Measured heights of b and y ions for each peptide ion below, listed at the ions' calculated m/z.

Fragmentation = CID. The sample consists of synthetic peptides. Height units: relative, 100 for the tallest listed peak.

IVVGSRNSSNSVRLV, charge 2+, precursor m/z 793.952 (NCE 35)
[231.1703, 1] (y2)
[312.2282, 1] (b3)
[369.2496, 2] (b4)
[387.2714, 7] (y3)
[431.2431, 1] (y8(2+))
[456.2816, 2] (b5)
[486.3398, 6] (y4)
[488.2645, 1] (y9(2+))
[507.7700, 2] (b10(2+))
[551.2860, 4] (b11(2+))
[566.3151, 3] (y10(2+))
[573.3719, 12] (y5)
[600.8202, 7] (b12(2+))
[609.8311, 6] (y11(2+))
[612.3828, 18] (b6)
[638.3419, 7] (y12(2+))
[678.8707, 100] (b13(2+))
[687.4148, 30] (y6)
[726.4257, 14] (b7)
[735.4128, 26] (b14(2+))
[737.4102, 4] (y14(2+))
[774.4468, 10] (y7)
[813.4577, 4] (b8)
[861.4789, 17] (y8)
[900.4897, 4] (b9)
[975.5218, 30] (y9)
[1014.5327, 9] (b10)
[1101.5647, 6] (b11)
[1200.6332, 14] (b12)
[1218.6549, 3] (y11)
[1275.6764, 1] (y12)

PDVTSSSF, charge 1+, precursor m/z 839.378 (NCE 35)
[312.1554, 46] (b3)
[340.1503, 8] (y3)
[413.2031, 96] (b4)
[427.1823, 6] (y4)
[500.2351, 63] (b5)
[528.2300, 54] (y5)
[587.2672, 71] (b6)
[627.2985, 37] (y6)
[674.2991, 100] (b7)

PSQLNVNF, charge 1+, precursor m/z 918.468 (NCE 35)
[280.1292, 2] (y2)
[313.1506, 9] (b3)
[379.1976, 3] (y3)
[426.2347, 16] (b4)
[493.2405, 3] (y4)
[540.2776, 26] (b5)
[606.3246, 7] (y5)
[639.3461, 100] (b6)
[734.3832, 7] (y6)
[753.3890, 40] (b7)
[821.4152, 2] (y7)

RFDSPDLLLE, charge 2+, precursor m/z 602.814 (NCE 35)
[261.1445, 16] (y2)
[374.2286, 3] (y3)
[416.2034, 1] (b7(2+))
[472.7455, 32] (b8(2+))
[506.2358, 2] (b4)
[529.2875, 100] (b9(2+))
[699.3923, 2] (y6)
[718.3155, 2] (b6)
[831.3995, 10] (b7)
[944.4836, 45] (b8)
[1057.5676, 12] (b9)